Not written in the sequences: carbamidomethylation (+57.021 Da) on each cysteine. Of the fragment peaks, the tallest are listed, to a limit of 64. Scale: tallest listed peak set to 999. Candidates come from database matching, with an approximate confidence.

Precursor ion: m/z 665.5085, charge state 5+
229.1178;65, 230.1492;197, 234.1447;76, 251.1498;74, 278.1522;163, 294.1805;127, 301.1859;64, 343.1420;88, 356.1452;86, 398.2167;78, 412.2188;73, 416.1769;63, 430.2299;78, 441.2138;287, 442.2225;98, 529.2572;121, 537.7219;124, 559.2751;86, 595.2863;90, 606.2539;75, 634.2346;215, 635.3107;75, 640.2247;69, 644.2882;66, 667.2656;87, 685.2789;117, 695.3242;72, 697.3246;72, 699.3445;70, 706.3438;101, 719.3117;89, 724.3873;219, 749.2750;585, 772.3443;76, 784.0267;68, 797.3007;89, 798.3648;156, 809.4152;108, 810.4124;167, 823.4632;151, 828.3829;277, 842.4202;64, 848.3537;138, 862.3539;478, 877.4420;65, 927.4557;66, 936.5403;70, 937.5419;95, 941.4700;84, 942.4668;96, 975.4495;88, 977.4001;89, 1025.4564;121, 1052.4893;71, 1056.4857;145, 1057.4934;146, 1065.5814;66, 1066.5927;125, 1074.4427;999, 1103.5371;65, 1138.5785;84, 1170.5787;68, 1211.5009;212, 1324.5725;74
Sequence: M[Oxidation]ADKDGDLIATKEEFTAFLHPEEYDYMK (confidence 0.90)
Theoretical neutral mass: 3322.5050 Da
Precursor error: +0.3 ppm
Bond coverage: 11 of 27
Taxon: Homo sapiens
Residues the ladder does not order: M1-D7, A10-F18, Y24-D25, M27-K28
Peak annotations:
278.15 y2
441.21 y3
719.31 y5
848.35 y6
977.40 y7
1074.44 y8
537.72 y8²⁺
1211.50 y9
606.25 y9²⁺
1324.57 y10
749.28 b7
862.35 b8
975.45 b9
685.28 b7-CH4SO
798.36 b8-CH4SO
301.19 int ATK
356.15 int PEE
398.22 int FLH
416.18 int DKDG
430.23 int ATKE
634.23 int PEEYD
797.30 int PEEYDY
Another precursor seems to contribute: LRGEDQEVELVVDYISK, 3+, precursor 664.68. Ions: y2 234.14, b6 699.34, y6 724.39, b7 828.38, b8 927.46, y8 936.54, b9 1056.49, y9 1065.58

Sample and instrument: Sample source (organism): Homo sapiens. Recorded for this sample: material: eutopic endometrial stromal cells; method: SILAC spike-in standard, Q Exactive LC-MS/MS. Cleaved with trypsin. Fragmentation mode: HCD.